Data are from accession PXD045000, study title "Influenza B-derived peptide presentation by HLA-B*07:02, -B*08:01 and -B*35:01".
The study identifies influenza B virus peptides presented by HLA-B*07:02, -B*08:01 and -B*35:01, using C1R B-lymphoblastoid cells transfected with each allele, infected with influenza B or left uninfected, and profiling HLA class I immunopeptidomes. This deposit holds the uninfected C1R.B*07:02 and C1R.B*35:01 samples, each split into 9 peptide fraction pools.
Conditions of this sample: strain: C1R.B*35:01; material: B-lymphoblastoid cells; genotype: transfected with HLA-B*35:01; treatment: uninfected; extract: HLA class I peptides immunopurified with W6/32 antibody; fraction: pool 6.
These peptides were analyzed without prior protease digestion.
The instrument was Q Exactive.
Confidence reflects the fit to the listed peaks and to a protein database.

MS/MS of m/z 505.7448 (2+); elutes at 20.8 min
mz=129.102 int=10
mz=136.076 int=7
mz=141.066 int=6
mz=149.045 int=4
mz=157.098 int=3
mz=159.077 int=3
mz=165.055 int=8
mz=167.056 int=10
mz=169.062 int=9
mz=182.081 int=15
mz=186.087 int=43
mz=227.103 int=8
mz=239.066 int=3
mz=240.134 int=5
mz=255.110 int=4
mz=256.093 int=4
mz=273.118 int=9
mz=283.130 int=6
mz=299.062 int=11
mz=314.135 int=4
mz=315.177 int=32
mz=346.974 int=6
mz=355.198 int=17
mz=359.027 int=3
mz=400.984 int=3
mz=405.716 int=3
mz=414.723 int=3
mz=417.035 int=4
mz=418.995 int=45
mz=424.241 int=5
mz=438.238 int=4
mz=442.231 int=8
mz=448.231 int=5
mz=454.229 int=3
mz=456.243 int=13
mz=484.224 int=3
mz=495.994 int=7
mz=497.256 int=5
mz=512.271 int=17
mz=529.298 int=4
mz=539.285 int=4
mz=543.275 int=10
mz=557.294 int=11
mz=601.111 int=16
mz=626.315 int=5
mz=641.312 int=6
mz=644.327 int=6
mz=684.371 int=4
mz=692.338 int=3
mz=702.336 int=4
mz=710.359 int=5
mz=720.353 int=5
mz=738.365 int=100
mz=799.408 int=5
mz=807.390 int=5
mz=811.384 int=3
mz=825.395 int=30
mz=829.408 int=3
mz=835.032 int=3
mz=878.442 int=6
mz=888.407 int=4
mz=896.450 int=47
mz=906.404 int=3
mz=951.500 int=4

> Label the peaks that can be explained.
136.076: immonium Y; 141.066: int AS-H2O; 159.077: int AS; 169.062: b2-NH3; 182.081: y1; 186.087: b2; 227.103: int PE; 255.110: b3-H2O; 256.093: b3-NH3; 273.118: b3; 283.130: y2; 314.135: int SPE; 355.198: int PEK; 442.231: int SPEK; 456.243: int PEKT; 512.271: y4; 557.294: int PEKTT; 641.312: y5; 710.359: b7-H2O; 720.353: y6-H2O; 738.365: y6; 807.390: y7-H2O; 811.384: b8-H2O; 825.395: y7; 829.408: b8; 878.442: y8-H2O; 896.450: y8

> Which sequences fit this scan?
NASPEKTTY
Posterior probability: 99%

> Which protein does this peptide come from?
Claspin (CLSPN, Q9HAW4), residues 73 to 81.